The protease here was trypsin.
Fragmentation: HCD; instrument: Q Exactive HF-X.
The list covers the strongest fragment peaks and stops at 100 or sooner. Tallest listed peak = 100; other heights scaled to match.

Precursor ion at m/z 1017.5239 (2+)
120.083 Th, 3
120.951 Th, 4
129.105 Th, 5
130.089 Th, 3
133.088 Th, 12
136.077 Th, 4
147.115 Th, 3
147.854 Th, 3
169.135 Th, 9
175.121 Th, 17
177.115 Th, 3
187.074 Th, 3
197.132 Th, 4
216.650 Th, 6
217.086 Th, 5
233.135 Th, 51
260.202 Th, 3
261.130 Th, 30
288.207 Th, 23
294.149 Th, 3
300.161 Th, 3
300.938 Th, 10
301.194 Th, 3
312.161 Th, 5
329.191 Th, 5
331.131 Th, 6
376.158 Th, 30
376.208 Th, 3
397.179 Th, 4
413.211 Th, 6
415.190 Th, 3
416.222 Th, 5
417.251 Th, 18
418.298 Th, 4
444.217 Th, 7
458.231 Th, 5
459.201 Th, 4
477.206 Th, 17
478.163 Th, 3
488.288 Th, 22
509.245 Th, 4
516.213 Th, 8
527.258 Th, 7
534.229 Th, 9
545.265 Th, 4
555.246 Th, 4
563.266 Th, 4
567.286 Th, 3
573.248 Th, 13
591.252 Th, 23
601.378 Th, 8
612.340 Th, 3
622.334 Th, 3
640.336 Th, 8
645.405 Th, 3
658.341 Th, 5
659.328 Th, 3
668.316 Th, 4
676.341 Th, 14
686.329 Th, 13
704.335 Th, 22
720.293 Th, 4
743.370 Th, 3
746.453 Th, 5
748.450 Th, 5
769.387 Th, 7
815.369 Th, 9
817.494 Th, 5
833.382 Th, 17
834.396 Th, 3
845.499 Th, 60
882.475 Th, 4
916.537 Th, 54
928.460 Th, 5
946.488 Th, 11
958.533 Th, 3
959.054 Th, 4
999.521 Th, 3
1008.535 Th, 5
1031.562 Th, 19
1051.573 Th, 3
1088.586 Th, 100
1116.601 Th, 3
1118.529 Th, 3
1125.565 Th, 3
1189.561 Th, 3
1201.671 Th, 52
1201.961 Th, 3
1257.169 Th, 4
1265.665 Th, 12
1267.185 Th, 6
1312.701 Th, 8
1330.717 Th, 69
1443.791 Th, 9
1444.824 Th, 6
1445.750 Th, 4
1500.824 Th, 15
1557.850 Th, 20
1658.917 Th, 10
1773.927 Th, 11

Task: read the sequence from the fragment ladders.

The precursor ion at m/z 1017.5239 carries charge 2+, so its neutral mass is 2033.033 Da.

y series, read from the C-terminus, starting from water plus a proton (19.018):
y1 175.121: +156.103 = R
y2 288.207: +113.086 = L/I
y3 417.251: +129.044 = E
y4 488.288: +71.037 = A
y5 601.378: +113.090 = L/I
y6 748.450: +147.072 = F
y7 845.499: +97.049 = P
y8 916.537: +71.038 = A
y9 1031.562: +115.025 = D
y10 1088.586: +57.024 = G
y11 1201.671: +113.085 = L/I
y12 1330.717: +129.046 = E
y13 1443.791: +113.074 = L/I
y14 1500.824: +57.033 = G
y15 1557.850: +57.026 = G
y17 1773.927: +216.077 = possibly C + L/I, or D + T, or E + S
Beyond the last y ion, up to the whole peptide (MH+): 260.11 = possibly L/I + M(+15.99), or P + Y

Start at 1.007 (a proton) and follow the b series from the N-terminus:
b2 261.130: +260.123 = possibly L/I + M(+15.99), or P + Y
b3 376.158: +115.028 = D
b4 477.206: +101.048 = T
b5 534.229: +57.023 = G
b6 591.252: +57.023 = G
b7 704.335: +113.083 = L/I
b8 833.382: +129.047 = E
b? 1189.561: +356.179 = unidentified residues

What the steps support is {260.123}DTGGLELGDAPFLAELR; they leave the rest open. L stands for leucine or isoleucine, which have the same mass.

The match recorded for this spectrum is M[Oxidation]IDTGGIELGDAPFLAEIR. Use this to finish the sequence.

M[Oxidation]I weighs 260.119, for the gap of 260.123.
The peptide's calculated mass is 2033.014 Da.

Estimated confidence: 0.99
What each peak is: imm(F) (120.083), y1 (175.121), internal DA (187.074), b2-64 (197.132), internal DT (217.086), a2 (233.135), b2 (261.130), y2 (288.207), internal GIE (300.161), b3-64 (312.161), internal DTGG (331.131), b3 (376.158), b4-64 (413.211), internal ELGD (415.190), y3 (417.251), b4-18 (459.201), b4 (477.206), y4 (488.288), b5-18 (516.213), b5 (534.229), b6 (591.252), y5 (601.378), b7-64 (640.336), a7 (676.341), b7-18 (686.329), b7 (704.335), y6 (748.450), b8-64 (769.387), b8-18 (815.369), b8 (833.382), y7 (845.499), y8 (916.537), b9-18 (928.460), y9 (1031.562), y10 (1088.586), b12 (1189.561), y11 (1201.671), y12-18 (1312.701), y12 (1330.717), y13 (1443.791), y14 (1500.824), y15 (1557.850), y17 (1773.927)